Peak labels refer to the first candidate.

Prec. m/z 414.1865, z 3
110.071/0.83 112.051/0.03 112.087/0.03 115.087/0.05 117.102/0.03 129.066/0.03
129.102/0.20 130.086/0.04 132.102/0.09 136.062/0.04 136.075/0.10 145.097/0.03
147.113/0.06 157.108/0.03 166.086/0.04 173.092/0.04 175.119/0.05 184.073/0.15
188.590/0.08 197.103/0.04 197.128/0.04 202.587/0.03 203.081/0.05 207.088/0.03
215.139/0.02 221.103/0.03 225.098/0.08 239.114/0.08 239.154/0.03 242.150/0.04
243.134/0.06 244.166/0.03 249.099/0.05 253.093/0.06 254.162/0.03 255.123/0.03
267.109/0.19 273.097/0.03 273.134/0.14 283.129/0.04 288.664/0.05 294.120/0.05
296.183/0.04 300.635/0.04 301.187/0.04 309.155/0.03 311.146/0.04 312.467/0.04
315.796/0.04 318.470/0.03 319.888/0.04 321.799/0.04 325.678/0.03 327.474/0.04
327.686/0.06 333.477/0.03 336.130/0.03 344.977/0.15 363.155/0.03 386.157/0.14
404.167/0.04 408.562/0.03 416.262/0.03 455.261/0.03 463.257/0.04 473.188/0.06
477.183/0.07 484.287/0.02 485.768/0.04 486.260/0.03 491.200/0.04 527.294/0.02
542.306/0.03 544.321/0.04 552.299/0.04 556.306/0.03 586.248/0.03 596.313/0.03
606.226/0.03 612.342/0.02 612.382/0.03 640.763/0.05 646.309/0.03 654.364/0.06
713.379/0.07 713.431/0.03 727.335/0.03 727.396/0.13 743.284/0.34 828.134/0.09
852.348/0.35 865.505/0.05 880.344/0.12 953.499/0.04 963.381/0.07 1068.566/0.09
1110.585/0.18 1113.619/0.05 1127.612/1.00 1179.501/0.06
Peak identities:
* 132.102 = y1 +L
* 267.109 = b2 +HE
* 404.167 = b3 +H
* 202.587 = b3++
* 491.200 = b4 +S
* 743.284 = b6 +HD
* 880.344 = b7 +H
* 242.150 = y2-H2O
* 243.134 = y2-NH3
* 249.099 = b2-H2O
* 386.157 = b3-H2O
* 473.188 = b4-H2O
* 963.381 = b8-H2O
* 239.114 = a2
* 852.348 = a7
* 477.183 = internal HSHD
* 110.071 = Imm-H
Shortlist:
1) HEHSHDHTQL: very strong
PTMs: none; Precursor mass error: -0.3 ppm; Bonds covered: 6 of 9; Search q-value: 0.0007; Species: Homo sapiens; Residues the ladder does not order: H1-E2, H5-D6, T8-Q9

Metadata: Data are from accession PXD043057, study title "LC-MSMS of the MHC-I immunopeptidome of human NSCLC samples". Sample organism: Homo sapiens. Sample details: material: lung tumor tissue; clinical group: non-small cell lung carcinoma; extract: MHC class I immunoprecipitation (W6/32), eluted peptides. The analysis was done without digesting the sample with a protease. Note that the instrument was orbitrap.